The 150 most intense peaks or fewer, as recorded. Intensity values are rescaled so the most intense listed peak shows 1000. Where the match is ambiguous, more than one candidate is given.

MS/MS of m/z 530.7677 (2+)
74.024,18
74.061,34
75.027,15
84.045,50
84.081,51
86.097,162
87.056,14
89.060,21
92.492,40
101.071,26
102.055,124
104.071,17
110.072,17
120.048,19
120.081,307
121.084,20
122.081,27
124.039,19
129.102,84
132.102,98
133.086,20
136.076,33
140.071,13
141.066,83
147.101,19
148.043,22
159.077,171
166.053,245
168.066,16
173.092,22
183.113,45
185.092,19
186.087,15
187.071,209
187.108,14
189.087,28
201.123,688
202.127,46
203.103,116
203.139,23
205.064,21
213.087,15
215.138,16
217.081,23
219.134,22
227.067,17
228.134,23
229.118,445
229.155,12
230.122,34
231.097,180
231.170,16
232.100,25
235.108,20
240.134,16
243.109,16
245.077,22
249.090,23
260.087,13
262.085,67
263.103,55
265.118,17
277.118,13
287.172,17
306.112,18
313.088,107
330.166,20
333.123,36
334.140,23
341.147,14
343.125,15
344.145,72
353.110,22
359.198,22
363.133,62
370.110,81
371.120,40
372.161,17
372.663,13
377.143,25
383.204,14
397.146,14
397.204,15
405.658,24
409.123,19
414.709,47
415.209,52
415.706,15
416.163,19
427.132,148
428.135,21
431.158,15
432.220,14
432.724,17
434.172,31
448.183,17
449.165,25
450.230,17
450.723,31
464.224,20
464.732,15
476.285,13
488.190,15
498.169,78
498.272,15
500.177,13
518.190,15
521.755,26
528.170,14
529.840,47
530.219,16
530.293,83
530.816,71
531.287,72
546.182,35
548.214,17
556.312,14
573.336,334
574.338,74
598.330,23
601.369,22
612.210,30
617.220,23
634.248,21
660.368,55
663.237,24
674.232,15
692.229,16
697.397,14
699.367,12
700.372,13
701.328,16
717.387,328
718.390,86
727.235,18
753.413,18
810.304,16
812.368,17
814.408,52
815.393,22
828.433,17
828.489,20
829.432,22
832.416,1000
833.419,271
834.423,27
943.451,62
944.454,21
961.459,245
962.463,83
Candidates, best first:
  VEDGSPRTSL 99%
Modifications: none
Molecular formula: C43H73N13O18
Matched intensity: 52%
Bonds covered: 8 of 9
From protein: Intercellular adhesion molecule 3 (ICAM3, P32942)
Taxon: Homo sapiens
Fragment ions: y8+ 832.42, a2+ 201.12, b2+ 229.12, y5+ 573.34, y7+ 717.39, y8+ iso1 833.42, y9+ 961.46, immonium L/I 86.10, immonium E 102.06, y1+ 132.10, y7+ iso1 718.39, y9+ iso1 962.46, y5+ iso1 574.34, b3+ 344.15, y9-H2O+ 943.45, y6+ 660.37, y8-H2O+ 814.41, immonium E-H2O 84.05, a2+ iso1 202.13, immonium T 74.06, b2+ iso1 230.12, internal-TS 189.09, y8+ iso2 834.42, internal-ED-CO 217.08, y7++ 359.20, y8-NH3+ 815.39, y2+ 219.13, internal-ED 245.08, y9-H2O+ iso1 944.45, internal-SP 185.09, y5++ 287.17, internal-ED-H2O 227.07, y5-NH3+ 556.31, y4+ 476.29, internal-DGS 260.09

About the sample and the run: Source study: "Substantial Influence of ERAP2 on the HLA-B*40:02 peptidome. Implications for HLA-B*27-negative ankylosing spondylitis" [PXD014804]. Biological source: Homo sapiens. Recorded for this sample: strain: HMy2.C1R transfected with HLA-B*40:02; material: B lymphoblastoid cells; extract: HLA class I-bound peptides (W6/32 immunoaffinity, acid elution). The peptides were analyzed without enzymatic digestion. Instrument used: Q Exactive. Fragmentation used: HCD.